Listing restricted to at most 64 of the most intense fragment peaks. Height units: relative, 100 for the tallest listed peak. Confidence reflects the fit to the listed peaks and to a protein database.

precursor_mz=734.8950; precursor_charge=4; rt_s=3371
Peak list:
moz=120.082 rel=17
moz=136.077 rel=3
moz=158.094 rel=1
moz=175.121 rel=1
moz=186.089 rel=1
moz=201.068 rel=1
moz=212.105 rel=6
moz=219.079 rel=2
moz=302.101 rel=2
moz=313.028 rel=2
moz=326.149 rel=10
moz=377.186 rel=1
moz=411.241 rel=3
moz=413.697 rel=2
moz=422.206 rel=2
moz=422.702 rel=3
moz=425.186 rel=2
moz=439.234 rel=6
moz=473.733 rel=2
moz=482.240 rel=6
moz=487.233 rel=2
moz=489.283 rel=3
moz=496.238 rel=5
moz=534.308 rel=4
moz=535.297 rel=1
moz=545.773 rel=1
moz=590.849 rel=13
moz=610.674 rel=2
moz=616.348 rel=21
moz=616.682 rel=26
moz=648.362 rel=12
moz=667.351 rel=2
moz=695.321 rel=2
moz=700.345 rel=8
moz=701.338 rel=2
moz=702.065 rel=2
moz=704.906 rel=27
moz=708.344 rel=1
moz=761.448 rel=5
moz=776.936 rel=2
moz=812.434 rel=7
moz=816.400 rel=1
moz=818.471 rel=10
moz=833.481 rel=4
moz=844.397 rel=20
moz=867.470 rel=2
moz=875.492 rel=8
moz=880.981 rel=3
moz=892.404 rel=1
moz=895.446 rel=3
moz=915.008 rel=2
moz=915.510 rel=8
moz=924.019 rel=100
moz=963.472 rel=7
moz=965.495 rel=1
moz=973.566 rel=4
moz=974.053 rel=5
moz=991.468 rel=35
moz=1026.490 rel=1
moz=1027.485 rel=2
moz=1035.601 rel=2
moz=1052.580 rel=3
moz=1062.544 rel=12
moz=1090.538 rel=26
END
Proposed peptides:
1) VRNASGDSGFVPNNILDIVRPPESGLGR | 99%
Monoisotopic mass: 2935.5264 Da; Explained intensity: 86%; Backbone bonds with an ion: 14 of 27; Precursor neutral mass: 2935.551 Da; Residues the ladder does not order: V1-D7, S8-G9, V19-R20, P21-E23, S24-G27
Peak annotations:
y1 175.121
y5 489.283
y8 812.434
y10²⁺ 534.308
y11²⁺ 590.849
y12²⁺ 648.362
y13²⁺ 704.906
y14²⁺ 761.448
y15²⁺ 818.471
y16²⁺ 875.492
y17²⁺ 924.019
y17³⁺ 616.348
b7 700.345
b9 844.397
b9²⁺ 422.702
b10 991.468
b10²⁺ 496.238
b11 1090.538
b11²⁺ 545.773
b14²⁺ 708.344
y1-NH3 158.094
y17-H2O²⁺ 915.008
y17-NH3²⁺ 915.510
b9-H2O²⁺ 413.697
b10-H2O²⁺ 487.233
a9 816.400
a10 963.472
a11 1062.544
int(NA) 186.089
int(PN) 212.105
int(PNN) 326.149
int(PNNI) 439.234
int(PNNILD) 667.351
immonium F 120.082
y17³⁺ 13C 616.682

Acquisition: Biological source: Homo sapiens. Enzymatic digestion was performed using trypsin. Fragmentation by HCD.